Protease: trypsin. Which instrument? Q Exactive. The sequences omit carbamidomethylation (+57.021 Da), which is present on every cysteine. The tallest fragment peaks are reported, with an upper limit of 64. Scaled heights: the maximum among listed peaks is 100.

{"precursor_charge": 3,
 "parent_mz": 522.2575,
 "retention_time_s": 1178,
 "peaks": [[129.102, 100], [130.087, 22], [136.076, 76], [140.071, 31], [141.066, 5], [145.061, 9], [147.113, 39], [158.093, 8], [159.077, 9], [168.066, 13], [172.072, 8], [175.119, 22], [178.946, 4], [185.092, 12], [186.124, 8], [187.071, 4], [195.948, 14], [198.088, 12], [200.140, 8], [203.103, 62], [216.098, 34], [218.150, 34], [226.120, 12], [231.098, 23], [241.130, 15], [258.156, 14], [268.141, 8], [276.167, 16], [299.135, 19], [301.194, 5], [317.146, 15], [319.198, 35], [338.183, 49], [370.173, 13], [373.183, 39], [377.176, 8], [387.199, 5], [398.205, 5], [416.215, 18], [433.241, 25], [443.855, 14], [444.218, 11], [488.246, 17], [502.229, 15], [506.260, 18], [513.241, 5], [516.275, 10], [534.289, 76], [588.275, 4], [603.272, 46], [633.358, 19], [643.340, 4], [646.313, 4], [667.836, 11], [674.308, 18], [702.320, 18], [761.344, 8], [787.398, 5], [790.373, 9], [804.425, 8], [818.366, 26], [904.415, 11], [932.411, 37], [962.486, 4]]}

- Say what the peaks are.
  y_1-H2O = 129.10, y_5 = 534.29, a_2 = 203.10, b_5 = 603.27, int. TRD = 373.18, y_1 = 147.11, b_9 = 932.41, y_3 = 319.20, int. TN = 216.10, y_2 = 218.15, b_8 = 818.37, y_4 = 433.24, b_2 = 231.10, y_1-NH3 = 130.09, int. TNT-H2O = 299.14, y_6 = 633.36, y_4-NH3 = 416.22, b_6 = 674.31, b_4 = 488.25, int. TNT = 317.15, int. ETRD = 502.23, int. TR = 258.16, int. TN-H2O = 198.09, int. TRDA = 444.22, a_9 = 904.42, y_13++ = 667.84, y_5-H2O = 516.28, int. AS = 159.08, int. SG = 145.06, a_8 = 790.37, b_7 = 761.34, y_2-H2O = 200.14, int. GN = 172.07, y_8 = 804.43, y_8-NH3 = 787.40, int. ETR = 387.20, int. AS-H2O = 141.07, a_6 = 646.31, y_10 = 962.49, int. DA = 187.07

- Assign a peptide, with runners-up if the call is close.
  TETRDASGNVTNTAK [98%]

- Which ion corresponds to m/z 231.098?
  m/z 231.098 is labelled b_2, which refers to the first 2 residues (TE), charge 1+.

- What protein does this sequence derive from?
  Outer membrane protein beta-barrel domain-containing protein (TDE_2508, Q73JV3), residues 366 to 380.